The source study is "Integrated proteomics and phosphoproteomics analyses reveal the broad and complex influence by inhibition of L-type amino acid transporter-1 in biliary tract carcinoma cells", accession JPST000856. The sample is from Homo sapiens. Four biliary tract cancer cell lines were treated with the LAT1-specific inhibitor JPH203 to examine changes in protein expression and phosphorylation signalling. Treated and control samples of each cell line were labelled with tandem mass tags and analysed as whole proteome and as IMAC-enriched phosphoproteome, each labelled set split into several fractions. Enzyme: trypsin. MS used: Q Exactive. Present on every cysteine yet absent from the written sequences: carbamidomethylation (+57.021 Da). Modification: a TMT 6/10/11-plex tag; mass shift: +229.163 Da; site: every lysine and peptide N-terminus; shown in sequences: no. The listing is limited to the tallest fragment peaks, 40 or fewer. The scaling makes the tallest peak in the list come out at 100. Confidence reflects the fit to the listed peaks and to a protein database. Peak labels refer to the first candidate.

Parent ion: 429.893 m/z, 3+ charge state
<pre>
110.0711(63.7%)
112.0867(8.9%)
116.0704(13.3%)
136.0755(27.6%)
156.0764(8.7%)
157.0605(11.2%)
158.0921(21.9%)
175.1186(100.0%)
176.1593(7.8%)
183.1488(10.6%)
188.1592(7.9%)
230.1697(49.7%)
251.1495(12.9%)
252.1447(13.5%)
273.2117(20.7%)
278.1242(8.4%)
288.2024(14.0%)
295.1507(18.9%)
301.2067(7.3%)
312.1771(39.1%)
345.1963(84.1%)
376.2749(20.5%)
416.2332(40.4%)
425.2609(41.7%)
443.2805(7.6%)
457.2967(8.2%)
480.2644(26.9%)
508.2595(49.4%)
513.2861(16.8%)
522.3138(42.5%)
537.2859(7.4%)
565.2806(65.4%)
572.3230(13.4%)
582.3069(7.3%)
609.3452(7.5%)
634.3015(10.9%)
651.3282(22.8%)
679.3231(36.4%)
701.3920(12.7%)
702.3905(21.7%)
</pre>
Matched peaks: 175.1186 y1, 312.1771 y2, 425.2609 y3, 522.3138 y4, 609.3452 y5, 345.1963 b1, 508.2595 b2, 565.2806 b3, 679.3231 b4, 158.0921 y1-NH3, 295.1507 y2-NH3, 480.2644 a2, 537.2859 a3, 651.3282 a4, 251.1495 int. LH, 110.0711 H immonium, 112.0867 R-NH3 immonium, 136.0755 Y immonium, 230.1697 whole tag
Best match: DYGNSPLHR
Probability: 0.99
Modifications: only the fixed ones; Molecular formula: C53[13C]4H87N16[15N]O17; Source protein: Polypyrimidine tract-binding protein 1 (PTBP1, P26599); Neutral mass: 1286.657 Da; Stretches of unproven order: none